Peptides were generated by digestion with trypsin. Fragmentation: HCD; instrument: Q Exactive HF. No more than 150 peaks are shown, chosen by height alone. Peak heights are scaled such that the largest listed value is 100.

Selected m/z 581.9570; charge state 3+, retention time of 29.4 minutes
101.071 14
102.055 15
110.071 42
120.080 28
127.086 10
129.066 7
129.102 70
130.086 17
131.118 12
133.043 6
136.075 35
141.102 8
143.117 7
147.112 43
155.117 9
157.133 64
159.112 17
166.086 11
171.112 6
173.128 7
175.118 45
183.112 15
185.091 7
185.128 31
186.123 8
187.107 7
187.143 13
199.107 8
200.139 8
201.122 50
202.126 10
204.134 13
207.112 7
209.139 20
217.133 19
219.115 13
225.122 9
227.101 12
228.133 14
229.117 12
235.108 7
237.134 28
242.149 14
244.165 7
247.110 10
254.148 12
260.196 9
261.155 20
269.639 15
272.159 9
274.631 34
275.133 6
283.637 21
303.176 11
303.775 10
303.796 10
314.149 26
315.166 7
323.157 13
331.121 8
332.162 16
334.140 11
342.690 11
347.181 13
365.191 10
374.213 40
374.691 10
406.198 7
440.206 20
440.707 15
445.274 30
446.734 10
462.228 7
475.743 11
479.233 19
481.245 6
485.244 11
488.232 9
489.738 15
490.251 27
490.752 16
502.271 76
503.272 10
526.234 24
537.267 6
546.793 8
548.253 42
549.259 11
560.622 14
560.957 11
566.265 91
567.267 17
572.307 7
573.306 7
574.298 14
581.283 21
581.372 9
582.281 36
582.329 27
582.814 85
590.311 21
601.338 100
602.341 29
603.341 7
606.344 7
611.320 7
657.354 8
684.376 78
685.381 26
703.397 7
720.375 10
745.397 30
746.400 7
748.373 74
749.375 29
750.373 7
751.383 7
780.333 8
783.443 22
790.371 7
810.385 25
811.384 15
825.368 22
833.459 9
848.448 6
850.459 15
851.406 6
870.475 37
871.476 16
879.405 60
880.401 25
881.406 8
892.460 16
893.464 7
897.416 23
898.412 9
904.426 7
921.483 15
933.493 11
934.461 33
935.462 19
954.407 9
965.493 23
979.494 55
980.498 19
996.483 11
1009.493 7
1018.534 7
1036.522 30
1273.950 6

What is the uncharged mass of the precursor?
From (m/z − 1.00728) × 3 we get 1742.849 Da.

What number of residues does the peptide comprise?
Length: 15 residues.

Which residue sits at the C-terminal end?
The residue is arginine (R).

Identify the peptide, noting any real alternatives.
#1 HVQNSPFSVM[Oxidation]VQAQR, 99%

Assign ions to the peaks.
y1 175.118 | y2 303.176 | y3 374.213 | y4 502.271 | y5 601.338 | y6 748.373 | y6++ 374.691 | b2 237.134 | b3 365.191 | b4 479.233 | b5 566.265 | b5++ 283.637 | b6++ 332.162 | b7 810.385 | b8 897.416 | b9 996.483 | y4-NH3 485.244 | y6-CH4SO 684.376 | y6-CH4SO++ 342.690 | y7-CH4SO 783.443 | y8-CH4SO 870.475 | b3-H2O 347.181 | b5-H2O 548.253 | b5-H2O++ 274.631 | b6-H2O++ 323.157 | b8-H2O 879.405 | b8-H2O++ 440.206 | b9-H2O++ 489.738 | a2 209.139 | precursor-CH4SO+++ 560.622 | int(SV-CO) 159.112 | int(SP) 185.091 | int(SV) 187.107 | int(VQ-CO) 200.139 | int(FS-CO) 207.112 | int(VM[Oxidation]-CO) 219.115 | int(VQ) 228.133 | int(FS) 235.108 | int(VM[Oxidation]) 247.110 | int(SVM[Oxidation]) 334.140 | Q immonium 101.071 | H immonium 110.071 | F immonium 120.080 | b5-H2O++ isotope 275.133 | b8-H2O++ isotope 440.707 | y4 isotope 503.272 | b5-H2O isotope 549.259 | precursor-CH4SO+++ isotope 560.957 | b5 isotope 567.267 | y5 isotope 602.341 | y5 2nd isotope 603.341 | y6-CH4SO isotope 685.381 | y6 isotope 749.375 | y6 2nd isotope 750.373 | b7 isotope 811.384 | y8-CH4SO isotope 871.476 | b8-H2O isotope 880.401 | b8-H2O 2nd isotope 881.406 | b8 isotope 898.412
Apparently also in the isolation window: ALSFYHGQIK/2 at m/z 582.31, with y1 147.112 | b2 185.128 | y2 260.196 | b3 272.159 | y4 445.274 | y5 582.329 | y6 745.397 | y7 892.460 | b8 904.426 | y8 979.494